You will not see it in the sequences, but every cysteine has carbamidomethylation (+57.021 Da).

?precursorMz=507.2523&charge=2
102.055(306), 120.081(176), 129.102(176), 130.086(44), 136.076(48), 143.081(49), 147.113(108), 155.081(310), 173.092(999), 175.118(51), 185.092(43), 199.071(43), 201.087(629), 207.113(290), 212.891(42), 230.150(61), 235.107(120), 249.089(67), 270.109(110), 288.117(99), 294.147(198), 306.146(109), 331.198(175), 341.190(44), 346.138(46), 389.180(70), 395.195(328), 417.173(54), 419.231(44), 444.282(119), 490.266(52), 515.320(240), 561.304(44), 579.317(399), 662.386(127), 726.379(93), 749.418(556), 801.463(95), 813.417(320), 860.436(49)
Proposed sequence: AESFALTM(ox)K 99%
PTMs: oxidation on M8 | Monoisotopic mass: 1012.4899 Da | Protein: UDP-glucuronosyltransferase 3A2 (Ugt3a2, Q8JZZ0)
Identified fragments:
147.113,y1
294.147,y2
395.195,y3
579.317,y5
726.379,y6
813.417,y7
201.087,b2
288.117,b3
129.102,y1-H2O
130.086,y1-NH3
230.150,y2-CH4SO
331.198,y3-CH4SO
444.282,y4-CH4SO
490.266,y4-H2O
515.320,y5-CH4SO
561.304,y5-H2O
662.386,y6-CH4SO
749.418,y7-CH4SO
270.109,b3-H2O
417.173,b4-H2O
173.092,a2
207.113,internal-SF-CO
235.107,internal-SF
249.089,internal-TM(ox)
306.146,internal-SFA
419.231,internal-SFAL
102.055,imm E
120.081,imm F

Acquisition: The sample material stems from Mus musculus. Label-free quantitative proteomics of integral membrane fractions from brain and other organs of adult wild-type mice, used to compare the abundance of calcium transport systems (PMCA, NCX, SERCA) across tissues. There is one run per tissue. Recorded for this sample: genotype: wild type; material: kidney; extract: integral membrane fraction (carbonate-extracted); time: adult. The digestion used trypsin.